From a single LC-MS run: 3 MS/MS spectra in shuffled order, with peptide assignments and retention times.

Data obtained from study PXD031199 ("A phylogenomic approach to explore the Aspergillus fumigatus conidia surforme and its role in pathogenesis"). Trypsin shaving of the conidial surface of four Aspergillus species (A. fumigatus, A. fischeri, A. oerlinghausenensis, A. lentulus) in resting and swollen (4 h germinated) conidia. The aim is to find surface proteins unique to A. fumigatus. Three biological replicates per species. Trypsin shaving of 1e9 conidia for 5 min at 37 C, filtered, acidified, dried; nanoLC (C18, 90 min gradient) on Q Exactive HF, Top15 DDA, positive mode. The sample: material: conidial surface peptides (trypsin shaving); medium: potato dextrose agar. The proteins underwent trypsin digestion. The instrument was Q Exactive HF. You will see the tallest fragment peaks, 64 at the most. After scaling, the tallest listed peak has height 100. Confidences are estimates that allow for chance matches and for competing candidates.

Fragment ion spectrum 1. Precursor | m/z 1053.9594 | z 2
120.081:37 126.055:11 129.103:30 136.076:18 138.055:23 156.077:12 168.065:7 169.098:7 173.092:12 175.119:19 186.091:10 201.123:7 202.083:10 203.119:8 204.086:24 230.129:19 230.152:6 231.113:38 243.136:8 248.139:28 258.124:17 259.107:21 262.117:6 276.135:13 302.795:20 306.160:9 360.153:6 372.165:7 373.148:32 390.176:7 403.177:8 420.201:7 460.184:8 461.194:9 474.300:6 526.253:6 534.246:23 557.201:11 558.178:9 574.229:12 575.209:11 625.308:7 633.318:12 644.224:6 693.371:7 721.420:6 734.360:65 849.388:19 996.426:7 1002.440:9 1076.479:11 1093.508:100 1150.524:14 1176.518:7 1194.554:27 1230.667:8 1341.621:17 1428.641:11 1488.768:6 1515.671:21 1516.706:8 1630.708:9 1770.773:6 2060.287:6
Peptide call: QFNSDSSFTPFDTVNNMR, very high
Marked peaks:
y9+ 1093.508
y6+ 734.360
imm(F) 120.081
b3-NH3+ 373.148
a2+ 248.139
y10+ 1194.554
y4+ 534.246
b2-NH3+ 259.107
y13+ 1515.671
y1+ 175.119
y7+ 849.388
y11+ 1341.621
b2-H2O+ 258.124
b2+ 276.135
y5+ 633.318
b5-H2O+ 574.229
y9-NH3+ 1076.479
b5-NH3+ 575.209
y12+ 1428.641
NS internal 202.083
y14+ 1630.708
y2+ 306.160
b4-NH3+ 460.184
y3-NH3+ 403.177
b3-H2O+ 372.165
TV internal 201.123
b3+ 390.176
y3+ 420.201
FN internal 262.117
PFD internal 360.153
Eluted at 54.3 min

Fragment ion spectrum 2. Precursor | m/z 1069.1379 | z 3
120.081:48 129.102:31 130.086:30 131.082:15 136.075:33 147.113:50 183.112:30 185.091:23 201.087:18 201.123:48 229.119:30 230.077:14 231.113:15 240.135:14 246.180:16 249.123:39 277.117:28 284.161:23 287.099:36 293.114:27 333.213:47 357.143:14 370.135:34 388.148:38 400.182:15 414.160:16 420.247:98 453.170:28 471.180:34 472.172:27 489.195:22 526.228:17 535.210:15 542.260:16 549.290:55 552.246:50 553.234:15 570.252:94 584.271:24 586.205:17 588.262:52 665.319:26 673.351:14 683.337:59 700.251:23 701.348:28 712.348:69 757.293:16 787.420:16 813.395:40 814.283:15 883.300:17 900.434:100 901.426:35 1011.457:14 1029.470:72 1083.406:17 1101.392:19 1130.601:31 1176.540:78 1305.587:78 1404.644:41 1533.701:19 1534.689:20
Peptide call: GGGDTTVIGGPSGDDGGNSAEVEFESTYESSVK, very high
Marked peaks:
y8+ 900.434
y4+ 420.247
b7-H2O+ 570.252
y10+ 1176.540
y11+ 1305.587
y9+ 1029.470
y6+ 712.348
b8-H2O+ 683.337
y5+ 549.290
b7+ 588.262
y1+ 147.113
TV internal 201.123
imm(F) 120.081
y3+ 333.213
y12+ 1404.644
y7+ 813.395
EF-CO internal 249.123
b5+ 388.148
b4+ 287.099
b5-H2O+ 370.135
b6-H2O+ 471.180
imm(Y) 136.075
y1-H2O+ 129.102
TV-H2O internal 183.112
y1-NH3+ 130.086
EV internal 229.119
b8+ 701.348
EF internal 277.117
YE internal 293.114
PS internal 185.091
b6+ 489.195
y13+ 1533.701
AE internal 201.087
y2+ 246.180
PSGD internal 357.143
y9-H2O+ 1011.457
a8+ 673.351
GGD internal 230.077
Eluted at 52.7 min

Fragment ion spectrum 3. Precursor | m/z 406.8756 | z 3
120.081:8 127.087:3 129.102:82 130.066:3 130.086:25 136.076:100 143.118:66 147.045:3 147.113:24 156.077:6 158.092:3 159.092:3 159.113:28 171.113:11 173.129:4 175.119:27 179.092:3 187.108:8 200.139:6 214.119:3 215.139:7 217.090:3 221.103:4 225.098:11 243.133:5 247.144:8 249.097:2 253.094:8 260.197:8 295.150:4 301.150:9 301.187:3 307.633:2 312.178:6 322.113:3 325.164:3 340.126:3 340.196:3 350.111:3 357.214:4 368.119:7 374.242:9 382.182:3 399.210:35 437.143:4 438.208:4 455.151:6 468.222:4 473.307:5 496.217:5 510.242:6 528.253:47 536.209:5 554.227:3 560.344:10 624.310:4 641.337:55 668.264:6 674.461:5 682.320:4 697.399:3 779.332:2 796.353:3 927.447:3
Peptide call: YKDDHSVNLK, very high
Marked peaks:
imm(Y) 136.076
y1-H2O+ 129.102
y1-NH3+ 130.086
y1+ 147.113
y5+ 560.344
y3+ 374.242
SVN internal 301.150
y2+ 260.197
DDH internal 368.119
DDHS internal 455.151
KDDH internal 496.217
y4+ 473.307
HSVN internal 438.208
y3-NH3+ 357.214
y6+ 697.399
y6-H2O++ 340.196
DHS internal 340.126
y8+ 927.447
DHS-H2O internal 322.113
Eluted at 37.9 min